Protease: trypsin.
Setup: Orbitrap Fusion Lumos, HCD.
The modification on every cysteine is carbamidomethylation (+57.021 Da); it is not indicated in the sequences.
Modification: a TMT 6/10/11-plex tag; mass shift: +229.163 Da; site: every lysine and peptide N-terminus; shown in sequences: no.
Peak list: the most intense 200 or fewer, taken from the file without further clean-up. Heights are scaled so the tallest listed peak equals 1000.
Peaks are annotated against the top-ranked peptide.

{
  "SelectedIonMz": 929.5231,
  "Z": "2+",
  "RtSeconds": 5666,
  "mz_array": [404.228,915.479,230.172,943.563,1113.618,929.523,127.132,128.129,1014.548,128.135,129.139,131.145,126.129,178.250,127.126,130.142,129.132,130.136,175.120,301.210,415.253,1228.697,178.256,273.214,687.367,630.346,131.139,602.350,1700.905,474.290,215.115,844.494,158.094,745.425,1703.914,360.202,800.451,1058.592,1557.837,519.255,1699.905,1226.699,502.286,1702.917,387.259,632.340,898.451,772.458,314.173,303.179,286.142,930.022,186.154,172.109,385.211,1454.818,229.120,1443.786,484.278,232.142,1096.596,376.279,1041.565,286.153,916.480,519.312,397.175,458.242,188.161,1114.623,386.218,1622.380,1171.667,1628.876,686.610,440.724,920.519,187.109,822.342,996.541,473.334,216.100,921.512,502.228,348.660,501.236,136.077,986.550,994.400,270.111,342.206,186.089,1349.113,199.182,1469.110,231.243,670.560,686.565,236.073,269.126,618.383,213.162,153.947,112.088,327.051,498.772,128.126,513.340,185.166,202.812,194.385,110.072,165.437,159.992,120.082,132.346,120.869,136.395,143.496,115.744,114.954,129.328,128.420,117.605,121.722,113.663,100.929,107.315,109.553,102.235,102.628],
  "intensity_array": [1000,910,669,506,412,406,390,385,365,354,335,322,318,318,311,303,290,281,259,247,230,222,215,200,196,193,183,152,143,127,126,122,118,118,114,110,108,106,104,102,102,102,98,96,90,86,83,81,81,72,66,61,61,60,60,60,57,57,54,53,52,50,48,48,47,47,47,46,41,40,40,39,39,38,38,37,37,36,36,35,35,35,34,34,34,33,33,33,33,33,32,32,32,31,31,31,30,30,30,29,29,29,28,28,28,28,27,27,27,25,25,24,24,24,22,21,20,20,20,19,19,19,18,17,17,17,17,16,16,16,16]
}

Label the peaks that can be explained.
175.120,y1+
232.142,y2+
303.179,y3+
404.228,y4+
519.255,y5+
632.340,y6+
745.425,y7+
844.494,y8+
943.563,y9+
1058.592,y10+
1171.667,y11+
1228.697,y12+
1443.786,y14+
1557.837,y15+
301.210,b1+
415.253,b2+
502.286,b3+
630.346,b4+
687.367,b5+
800.451,b6+
915.479,b7+
1014.548,b8+
1113.618,b9+
1226.699,b10+
1454.818,b12+
158.094,y1-NH3+
215.115,y2-NH3+
286.153,y3-NH3+
386.218,y4-H2O+
502.228,y5-NH3+
1041.565,y10-NH3+
484.278,b3-H2O+
898.451,b7-NH3+
996.541,b8-H2O+
1096.596,b9-NH3+
273.214,a1+
387.259,a2+
474.290,a3+
602.350,a4+
772.458,a6+
986.550,a8+
920.519,p-H2O++
929.523,p++
185.166,VI-CO internal
186.089,QG internal
213.162,VI internal
216.100,SQ internal
229.120,LD internal
286.142,GLD internal
314.173,DVV internal
342.206,IID internal
385.211,GLDV internal
112.088,imm. R-NH3
230.172,whole tag
126.129,reporter
127.126,reporter
127.132,reporter
128.126,reporter
128.129,reporter
128.135,reporter
129.132,reporter
129.139,reporter
130.136,reporter
130.142,reporter
131.139,reporter
131.145,reporter
916.480,b7+ isotope
930.022,p++ isotope
1114.623,b9+ isotope

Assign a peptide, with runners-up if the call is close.
* ANSQGLDVVIIDTAGR - 0.99

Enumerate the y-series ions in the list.
y1, y2, y3, y4, y5, y6, y7, y8, y9, y10, y11, y12, y14 and y15.

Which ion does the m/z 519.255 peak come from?
m/z 519.255 is due to y5+, that is, the last 5 residues (DTAGR), charge 1+.

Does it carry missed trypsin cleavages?
None were missed.